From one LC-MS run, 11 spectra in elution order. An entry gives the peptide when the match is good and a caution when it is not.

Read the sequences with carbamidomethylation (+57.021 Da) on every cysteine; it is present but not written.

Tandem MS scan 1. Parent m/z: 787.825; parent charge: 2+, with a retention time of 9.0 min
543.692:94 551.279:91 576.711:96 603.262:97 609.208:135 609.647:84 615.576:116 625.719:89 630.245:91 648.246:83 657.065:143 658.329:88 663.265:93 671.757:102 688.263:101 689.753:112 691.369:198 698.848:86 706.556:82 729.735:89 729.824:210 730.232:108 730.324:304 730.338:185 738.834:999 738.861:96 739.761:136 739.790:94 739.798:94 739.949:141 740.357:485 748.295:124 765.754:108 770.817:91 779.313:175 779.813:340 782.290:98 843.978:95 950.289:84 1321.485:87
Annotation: 1321.49 [y12] | 609.21 [y11-NH3++] | 648.25 [b6-H3PO4] | 738.83 [precursor-H3PO4++] | 779.31 [precursor-NH3++]
Sequence: RPSAS[Phospho]S[Phospho]PNNNTAAK, probability 30%; RPS[Phospho]ASS[Phospho]PNNNTAAK, probability 15%
Same sequence; the site is what is uncertain.

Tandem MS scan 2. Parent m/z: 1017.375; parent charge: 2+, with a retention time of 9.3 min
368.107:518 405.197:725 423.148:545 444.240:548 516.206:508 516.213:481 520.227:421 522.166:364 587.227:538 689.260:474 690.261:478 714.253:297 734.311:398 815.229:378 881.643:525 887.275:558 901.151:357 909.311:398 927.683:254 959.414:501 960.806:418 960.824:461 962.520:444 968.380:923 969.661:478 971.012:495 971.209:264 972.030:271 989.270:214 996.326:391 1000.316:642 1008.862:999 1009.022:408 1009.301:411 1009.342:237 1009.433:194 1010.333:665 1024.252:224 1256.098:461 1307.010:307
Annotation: 405.20 [y3 +EEK] | 520.23 [y4 +D] | 516.21 [b4] | 909.31 [b7 +S[Phospho]PE] | 714.25 [b11++] | 968.38 [precursor-H3PO4++] | 1008.86 [precursor-NH3++]
Sequence: DREDS[Phospho]PERCSDSDEEK, probability 50%; DREDSPERCS[Phospho]DSDEEK, probability 20%; DREDSPERCSDS[Phospho]DEEK, probability 15%
Same sequence; the site is what is uncertain.
Protein's organism: Homo sapiens

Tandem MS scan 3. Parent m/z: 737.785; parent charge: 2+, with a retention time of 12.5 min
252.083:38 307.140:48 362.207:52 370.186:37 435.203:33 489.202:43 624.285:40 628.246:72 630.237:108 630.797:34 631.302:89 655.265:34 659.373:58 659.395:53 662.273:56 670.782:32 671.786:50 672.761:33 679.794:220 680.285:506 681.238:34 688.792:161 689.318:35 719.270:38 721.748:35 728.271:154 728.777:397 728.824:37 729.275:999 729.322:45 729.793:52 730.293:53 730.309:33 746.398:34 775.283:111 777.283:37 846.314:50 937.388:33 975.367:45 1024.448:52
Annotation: 362.21 [y3 +QSK] | 659.37 [y6 +PSL] | 630.24 [y10++] | 937.39 [y8-H2O] | 1024.45 [y9-H3PO4] | 688.79 [precursor-H3PO4++] | 728.78 [precursor-H2O++] | 729.28 [precursor-NH3++]
Sequence: QSHS[Phospho]ES[Phospho]PSLQSK, probability 75%

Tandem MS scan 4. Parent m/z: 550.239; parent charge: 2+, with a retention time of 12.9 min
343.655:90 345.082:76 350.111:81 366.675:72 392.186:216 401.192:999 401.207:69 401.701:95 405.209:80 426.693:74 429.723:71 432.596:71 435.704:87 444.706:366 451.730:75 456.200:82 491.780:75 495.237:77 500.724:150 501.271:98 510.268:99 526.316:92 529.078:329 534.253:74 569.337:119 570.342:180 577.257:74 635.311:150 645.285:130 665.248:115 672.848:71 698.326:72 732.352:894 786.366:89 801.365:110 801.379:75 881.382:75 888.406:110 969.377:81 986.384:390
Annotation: 405.21 [y3 +TER] | 534.25 [y4 +E] | 732.35 [y6 +PT] | 986.38 [y8 +SS[Phospho]] | 801.38 [y7-H3PO4] | 401.19 [y7-H3PO4++] | 888.41 [y8-H3PO4] | 444.71 [y8-H3PO4++] | 350.11 [b3-H2O]
Sequence: ISS[Phospho]PTETER, probability 98%
Monoisotopic mass: 1098.4594 Da | Matched intensity: 48% | Cleavages seen: 4 of 8 | Protein's organism: Homo sapiens

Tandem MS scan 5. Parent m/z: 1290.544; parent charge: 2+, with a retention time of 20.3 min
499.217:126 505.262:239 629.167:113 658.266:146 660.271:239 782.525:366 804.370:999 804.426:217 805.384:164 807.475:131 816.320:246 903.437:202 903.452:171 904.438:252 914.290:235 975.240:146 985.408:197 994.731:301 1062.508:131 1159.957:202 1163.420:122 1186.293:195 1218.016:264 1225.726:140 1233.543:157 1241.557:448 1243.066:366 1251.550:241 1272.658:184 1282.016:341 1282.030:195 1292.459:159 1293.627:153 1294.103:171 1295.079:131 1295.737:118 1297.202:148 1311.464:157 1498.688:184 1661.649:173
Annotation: 505.26 [y5] | 804.37 [y8 +PSD] | 903.44 [y9 +V] | 1498.69 [y15] | 914.29 [b8] | 1218.02 [y24-NH3++] | 816.32 [b8-H3PO4] | 1241.56 [precursor-H3PO4++] | 1282.03 [precursor-NH3++]
Sequence: QENSSNSS[Phospho]PAPEPNSAVPSDGTEAK, probability 50%; QENSSNS[Phospho]SPAPEPNSAVPSDGTEAK, probability 15%; QENSS[Phospho]NSSPAPEPNSAVPSDGTEAK, probability 10%; QENS[Phospho]SNSSPAPEPNSAVPSDGTEAK, probability 10%
Same sequence; the site is what is uncertain.
Protein's organism: Homo sapiens

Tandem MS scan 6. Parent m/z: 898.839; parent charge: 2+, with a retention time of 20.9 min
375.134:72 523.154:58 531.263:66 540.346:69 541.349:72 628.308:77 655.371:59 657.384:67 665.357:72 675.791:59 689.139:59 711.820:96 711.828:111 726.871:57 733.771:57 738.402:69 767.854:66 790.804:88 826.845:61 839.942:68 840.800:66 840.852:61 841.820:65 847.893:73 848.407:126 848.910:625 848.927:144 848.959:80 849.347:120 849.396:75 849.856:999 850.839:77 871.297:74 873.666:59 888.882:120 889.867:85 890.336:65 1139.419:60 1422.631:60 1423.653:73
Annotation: 790.80 [y13++] | 849.86 [precursor-H3PO4++] | 890.34 [precursor-NH3++]
Sequence: SESARGS[Phospho]DS[Phospho]EDEVLR, probability 25%; SES[Phospho]ARGSDS[Phospho]EDEVLR, probability 15%; SES[Phospho]ARGS[Phospho]DSEDEVLR, probability 10%; S[Phospho]ESARGSDS[Phospho]EDEVLR, probability 5%
Same sequence; the site is what is uncertain.

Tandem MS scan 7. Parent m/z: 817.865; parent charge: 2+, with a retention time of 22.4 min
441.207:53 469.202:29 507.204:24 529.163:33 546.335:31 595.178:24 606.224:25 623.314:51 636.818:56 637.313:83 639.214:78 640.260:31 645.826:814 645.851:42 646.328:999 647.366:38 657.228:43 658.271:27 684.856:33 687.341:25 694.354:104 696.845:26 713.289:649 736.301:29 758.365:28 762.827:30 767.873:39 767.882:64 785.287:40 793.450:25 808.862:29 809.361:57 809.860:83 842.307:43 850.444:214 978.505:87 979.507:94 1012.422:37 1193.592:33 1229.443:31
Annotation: 623.31 [y6] | 694.35 [y7 +A] | 850.44 [y9 +GV] | 978.51 [y10 +Q] | 1193.59 [y12 +SQ] | 645.83 [y13++ +P] | 529.16 [b4] | 657.23 [b5 +Q] | 785.29 [b6 +Q] | 842.31 [b7 +G] | 1012.42 [b9 +VA] | 636.82 [y13-H2O++] | 637.31 [y13-NH3++] | 687.34 [y14-H3PO4++] | 639.21 [b5-H2O] | 808.86 [precursor-H2O++] | 809.36 [precursor-NH3++] | 441.21 [internal PSQQ] | 646.33 [y13++ isotope] | 809.86 [precursor-NH3++ isotope] | 979.51 [y10 isotope]
Sequence: YT[Phospho]PSQQGVAFNSGAK, probability 75%; Y[Phospho]TPSQQGVAFNSGAK, probability 25%
Same sequence; the site is what is uncertain.
Protein's organism: Homo sapiens

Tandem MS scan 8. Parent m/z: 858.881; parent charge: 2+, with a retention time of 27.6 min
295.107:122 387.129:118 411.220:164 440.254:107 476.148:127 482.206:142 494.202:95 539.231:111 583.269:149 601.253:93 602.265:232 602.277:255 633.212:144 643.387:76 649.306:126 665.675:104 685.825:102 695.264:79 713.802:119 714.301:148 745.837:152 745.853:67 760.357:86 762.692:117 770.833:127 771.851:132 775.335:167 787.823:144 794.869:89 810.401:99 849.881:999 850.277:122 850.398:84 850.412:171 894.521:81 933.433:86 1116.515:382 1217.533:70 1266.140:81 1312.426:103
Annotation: 1116.52 [y9] | 1217.53 [y10 +T] | 745.84 [y12++ +CI] | 387.13 [b3 +EPC] | 601.25 [b5 +IT] | 482.21 [b4-H2O] | 849.88 [precursor-H2O++]
Sequence: EPCITPSGITY[Phospho]DRK, probability 85%
Monoisotopic mass: 1715.7590 Da | Matched intensity: 33% | Cleavages seen: 4 of 13 | Protein's organism: Homo sapiens

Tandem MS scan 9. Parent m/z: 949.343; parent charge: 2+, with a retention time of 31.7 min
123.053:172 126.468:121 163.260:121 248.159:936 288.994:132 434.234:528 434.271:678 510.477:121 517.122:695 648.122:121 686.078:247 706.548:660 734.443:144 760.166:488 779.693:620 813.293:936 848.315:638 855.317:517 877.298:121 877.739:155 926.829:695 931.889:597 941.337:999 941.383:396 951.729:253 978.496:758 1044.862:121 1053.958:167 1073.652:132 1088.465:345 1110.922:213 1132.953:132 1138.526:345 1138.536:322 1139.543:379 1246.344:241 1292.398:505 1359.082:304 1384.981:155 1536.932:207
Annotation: 248.16 [y2 +TK] | 434.23 [y3 +W] | 978.50 [y9] | 1138.53 [y10 +C] | 848.32 [y13++ +AY[Phospho]Y[Phospho]] | 760.17 [b5]
Sequence: SDAY[Phospho]Y[Phospho]CTGDVTAWTK, probability 90%
Monoisotopic mass: 1896.6679 Da | Matched intensity: 24% | Cleavages seen: 5 of 14 | Protein's organism: Homo sapiens

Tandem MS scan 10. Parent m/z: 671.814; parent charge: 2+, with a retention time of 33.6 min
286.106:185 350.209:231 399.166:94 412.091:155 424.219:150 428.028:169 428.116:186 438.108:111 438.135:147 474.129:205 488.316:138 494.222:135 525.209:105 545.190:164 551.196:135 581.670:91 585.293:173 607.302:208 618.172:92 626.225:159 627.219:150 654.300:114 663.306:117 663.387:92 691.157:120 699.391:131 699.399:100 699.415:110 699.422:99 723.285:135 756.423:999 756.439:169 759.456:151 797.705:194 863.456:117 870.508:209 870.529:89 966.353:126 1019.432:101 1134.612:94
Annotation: 488.32 [y4] | 699.40 [y6 +PN] | 350.21 [y6++] | 756.42 [y7 +G] | 607.30 [y10++ +TY[Phospho]L] | 474.13 [b3 +ETY[Phospho]] | 626.23 [b5-H2O] | 723.29 [b6-H2O] | 966.35 [b8-H2O] | 663.31 [precursor-NH3++]
Sequence: ETY[Phospho]LGPNEVLK, probability 85%; ET[Phospho]YLGPNEVLK, probability 5%
Same sequence; the site is what is uncertain.
Monoisotopic mass: 1341.6217 Da | Matched intensity: 37% | Cleavages seen: 5 of 10 | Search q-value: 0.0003 | Protein's organism: Homo sapiens

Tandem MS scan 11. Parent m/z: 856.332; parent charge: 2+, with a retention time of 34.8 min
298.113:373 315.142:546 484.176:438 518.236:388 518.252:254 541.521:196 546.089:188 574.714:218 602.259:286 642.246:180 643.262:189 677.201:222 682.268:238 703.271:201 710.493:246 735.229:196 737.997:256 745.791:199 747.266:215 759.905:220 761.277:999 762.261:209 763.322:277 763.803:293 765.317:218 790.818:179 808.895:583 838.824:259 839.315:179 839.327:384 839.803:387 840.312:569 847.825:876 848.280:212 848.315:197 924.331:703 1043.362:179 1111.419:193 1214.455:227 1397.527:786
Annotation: 518.24 [y5] | 761.28 [y6 +Y[Phospho]] | 924.33 [y7 +Y] | 1397.53 [y11] | 315.14 [b2 +WQ] | 602.26 [b5 +GET] | 298.11 [b2-NH3] | 484.18 [b4-NH3] | 847.83 [precursor-NH3++]
Sequence: WQGETWYY[Phospho]GPCGK, probability 85%
Monoisotopic mass: 1710.6538 Da | Matched intensity: 41% | Cleavages seen: 5 of 12 | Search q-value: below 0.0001 | Protein's organism: Homo sapiens

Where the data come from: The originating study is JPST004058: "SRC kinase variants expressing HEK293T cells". Source species: Homo sapiens. The peptides result from digestion with trypsin.